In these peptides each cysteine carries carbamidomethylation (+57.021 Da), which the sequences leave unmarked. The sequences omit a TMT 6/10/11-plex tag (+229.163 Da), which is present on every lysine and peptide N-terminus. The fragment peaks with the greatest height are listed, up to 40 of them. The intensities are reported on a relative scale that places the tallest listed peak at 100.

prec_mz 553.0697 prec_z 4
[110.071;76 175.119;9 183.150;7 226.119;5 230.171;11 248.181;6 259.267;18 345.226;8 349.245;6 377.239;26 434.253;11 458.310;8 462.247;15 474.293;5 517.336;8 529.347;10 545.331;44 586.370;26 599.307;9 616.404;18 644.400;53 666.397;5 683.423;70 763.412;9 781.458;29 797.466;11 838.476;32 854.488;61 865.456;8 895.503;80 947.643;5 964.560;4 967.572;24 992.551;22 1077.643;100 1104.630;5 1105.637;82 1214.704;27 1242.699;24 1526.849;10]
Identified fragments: y1+ (175.119), y3+ (345.226), y4+ (458.310), y5+ (529.347), y6+ (586.370), y7+ (683.423), y8+ (797.466), y9+ (854.488), y10+ (967.572), y11+ (1104.630), b1+ (377.239), b2+ (474.293), b3+ (545.331), b4+ (644.400), b5+ (781.458), b6+ (838.476), b7+ (895.503), b8+ (992.551), b9+ (1105.637), b10+ (1242.699), b13+ (1526.849), y7-NH3+ (666.397), a1+ (349.245), a3+ (517.336), a4+ (616.404), a8+ (964.560), a9+ (1077.643), a10+ (1214.704), int. PGA (226.119), int. PAVHG (462.247), H immonium (110.071), intact tag (230.171)
Hits:
1) FPAVHGGPIHIGNPGAIGIR [99%]
Modified residues: only the fixed ones | Chemical formula: C99[13C]4H162N29[15N]O24 | Precursor mass error: +0.6 ppm | Matched intensity: 93% | Backbone bonds with an ion: 18 of 19 | Organism: Bacillus subtilis | Stretches of unproven order: G18-I19

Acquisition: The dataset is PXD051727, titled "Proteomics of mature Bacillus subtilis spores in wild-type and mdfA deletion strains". Sample: Bacillus subtilis PY79. Conditions of this sample: strain: PY79; material: mature spores; extract: high pH reversed-phase peptide fraction; fraction: 8. The protein sample was treated with trypsin for digestion. Instrument = Orbitrap Fusion.